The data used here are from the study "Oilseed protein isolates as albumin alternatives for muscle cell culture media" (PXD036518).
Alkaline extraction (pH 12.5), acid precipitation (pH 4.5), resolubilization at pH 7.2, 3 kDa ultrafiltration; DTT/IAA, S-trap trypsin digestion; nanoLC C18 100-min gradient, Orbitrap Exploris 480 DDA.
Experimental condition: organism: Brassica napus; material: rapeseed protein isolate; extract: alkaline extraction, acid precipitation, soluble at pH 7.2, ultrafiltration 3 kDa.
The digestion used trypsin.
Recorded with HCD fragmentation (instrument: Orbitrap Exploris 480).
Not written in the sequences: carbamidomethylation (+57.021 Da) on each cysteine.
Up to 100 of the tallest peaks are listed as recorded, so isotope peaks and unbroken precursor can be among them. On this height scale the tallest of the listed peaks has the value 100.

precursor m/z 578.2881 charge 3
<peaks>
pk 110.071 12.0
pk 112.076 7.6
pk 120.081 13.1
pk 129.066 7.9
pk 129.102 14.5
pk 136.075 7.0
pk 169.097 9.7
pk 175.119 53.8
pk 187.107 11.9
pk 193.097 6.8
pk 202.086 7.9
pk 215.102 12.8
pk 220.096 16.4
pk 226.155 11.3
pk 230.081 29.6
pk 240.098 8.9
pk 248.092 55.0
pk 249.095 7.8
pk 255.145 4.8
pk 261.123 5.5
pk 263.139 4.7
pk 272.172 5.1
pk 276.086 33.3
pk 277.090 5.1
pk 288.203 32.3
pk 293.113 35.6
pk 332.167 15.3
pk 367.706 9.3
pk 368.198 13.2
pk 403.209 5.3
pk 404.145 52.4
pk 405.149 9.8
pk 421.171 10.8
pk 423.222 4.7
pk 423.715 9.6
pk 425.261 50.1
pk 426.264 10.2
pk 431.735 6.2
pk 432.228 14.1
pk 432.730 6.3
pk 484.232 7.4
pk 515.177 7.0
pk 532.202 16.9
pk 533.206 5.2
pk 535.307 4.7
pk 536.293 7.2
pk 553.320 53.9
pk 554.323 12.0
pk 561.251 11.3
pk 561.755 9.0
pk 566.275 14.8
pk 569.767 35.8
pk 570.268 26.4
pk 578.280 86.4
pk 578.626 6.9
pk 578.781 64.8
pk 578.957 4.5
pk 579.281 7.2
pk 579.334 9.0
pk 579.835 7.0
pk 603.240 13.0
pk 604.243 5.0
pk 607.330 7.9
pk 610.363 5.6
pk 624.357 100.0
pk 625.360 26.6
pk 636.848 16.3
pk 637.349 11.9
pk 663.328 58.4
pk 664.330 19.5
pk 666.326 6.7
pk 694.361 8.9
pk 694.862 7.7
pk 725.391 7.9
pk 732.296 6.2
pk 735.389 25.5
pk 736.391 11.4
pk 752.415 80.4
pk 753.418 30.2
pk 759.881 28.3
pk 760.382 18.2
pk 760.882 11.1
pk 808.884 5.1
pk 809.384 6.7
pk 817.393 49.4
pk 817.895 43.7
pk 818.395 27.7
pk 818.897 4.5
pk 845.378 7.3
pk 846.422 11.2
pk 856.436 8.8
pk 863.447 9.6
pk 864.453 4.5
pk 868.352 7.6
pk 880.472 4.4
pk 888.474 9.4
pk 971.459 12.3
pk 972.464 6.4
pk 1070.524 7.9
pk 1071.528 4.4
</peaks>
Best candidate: VDMDDRLPKPYMPR (99%)
PTMs: none | Elemental formula: C75H121N21O22S2 | Theoretical neutral mass: 1731.8436 Da | Mass error: -0.7 ppm | Observed mass: 1731.842 Da | Stretches of unproven order: D5-R6, P8-K9
Fragment ions:
136.075  Y immonium
175.119  y1
187.107  a2
215.102  b2
255.145  y2-NH3
272.172  y2
332.167  y5^2
403.209  y3
566.275  y4
636.848  y10^2
637.349  y10^2 13C
663.328  y5
664.330  y5 13C
694.361  y11^2
694.862  y11^2 13C
732.296  b6
759.881  y12^2
760.382  y12^2 13C
760.882  y12^2 13C2
808.884  y13-NH3^2
809.384  y13-NH3^2 13C
817.393  y13^2
817.895  y13^2 13C
818.395  y13^2 13C2
818.897  y13^2 13C3
845.378  b7
888.474  y7
1070.524  b9
1071.528  b9 13C